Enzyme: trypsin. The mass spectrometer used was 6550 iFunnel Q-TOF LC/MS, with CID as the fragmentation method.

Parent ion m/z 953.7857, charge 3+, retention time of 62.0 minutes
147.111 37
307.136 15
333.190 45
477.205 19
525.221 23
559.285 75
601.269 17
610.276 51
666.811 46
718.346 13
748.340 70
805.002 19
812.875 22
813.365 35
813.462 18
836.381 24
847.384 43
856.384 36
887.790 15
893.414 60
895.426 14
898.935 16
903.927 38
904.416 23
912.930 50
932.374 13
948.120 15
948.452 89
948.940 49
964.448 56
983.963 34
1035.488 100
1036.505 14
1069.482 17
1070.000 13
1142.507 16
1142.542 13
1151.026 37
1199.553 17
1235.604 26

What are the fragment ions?
147.111 = y1 +K, 333.190 = y2 +W, 559.285 = y4 +PE, 836.381 = y6 +NY, 893.414 = y7 +G, 964.448 = y8 +A, 1035.488 = y9 +A, 1235.604 = y11 +SI, 610.276 = b12++, 666.811 = b13++ +L, 748.340 = b14++ +Y, 812.875 = b15++ +E, 856.384 = b16++ +S, 912.930 = b17++ +I, 948.452 = b18++ +A, 983.963 = b19++ +A, 1069.482 = b21++ +GN, 1151.026 = b22++ +Y, 1199.553 = b23++ +P, 601.269 = b12-H2O++, 847.384 = b16-H2O++, 903.927 = b17-H2O++, 904.416 = b17-NH3++, 1142.507 = b22-NH3++, 948.120 = precursor-NH3+++

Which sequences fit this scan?
IGGTNHSHATQDLYESIAAGNYPEWK
Estimated confidence: 99%

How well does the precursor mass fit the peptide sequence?
Calculated m/z 953.7826 implies an error of +3.2 ppm.

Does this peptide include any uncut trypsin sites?
Missed cleavages: none.